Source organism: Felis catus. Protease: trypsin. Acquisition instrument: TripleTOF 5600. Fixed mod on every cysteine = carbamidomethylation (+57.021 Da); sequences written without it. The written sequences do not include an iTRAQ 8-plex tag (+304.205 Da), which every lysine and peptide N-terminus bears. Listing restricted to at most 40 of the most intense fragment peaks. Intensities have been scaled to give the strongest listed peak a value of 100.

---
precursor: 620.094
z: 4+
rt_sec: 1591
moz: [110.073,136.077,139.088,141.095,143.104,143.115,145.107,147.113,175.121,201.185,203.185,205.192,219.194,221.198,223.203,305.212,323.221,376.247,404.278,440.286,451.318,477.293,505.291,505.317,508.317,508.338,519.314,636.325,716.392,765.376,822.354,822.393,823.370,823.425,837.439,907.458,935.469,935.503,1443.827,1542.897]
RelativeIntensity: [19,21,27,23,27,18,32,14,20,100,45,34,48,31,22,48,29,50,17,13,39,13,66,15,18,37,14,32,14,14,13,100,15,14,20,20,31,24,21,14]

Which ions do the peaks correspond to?
m/z 305.212: cleaved tag
m/z 376.247: b1
m/z 451.318: y1
m/z 477.293: a2
m/z 505.291: b2
m/z 508.338: y2
m/z 636.325: b3
m/z 765.376: b4
m/z 822.393: b5
m/z 935.469: b6
m/z 1443.827: y8
m/z 1542.897: y9

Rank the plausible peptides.
AEMEGLVSSKDDVGK
Assignment confidence: 0.99
Runners-up: n/a

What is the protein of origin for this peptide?
Myosin heavy chain 11 (MYH11, A0ABI7XLU1), residues 1518 to 1532.

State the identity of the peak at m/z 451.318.
The ion y1 accounts for m/z 451.318: the last residue (K), charge 1+.

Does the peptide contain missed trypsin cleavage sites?
After K10; 1 in total.

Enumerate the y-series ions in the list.
y1, y2, y8 and y9.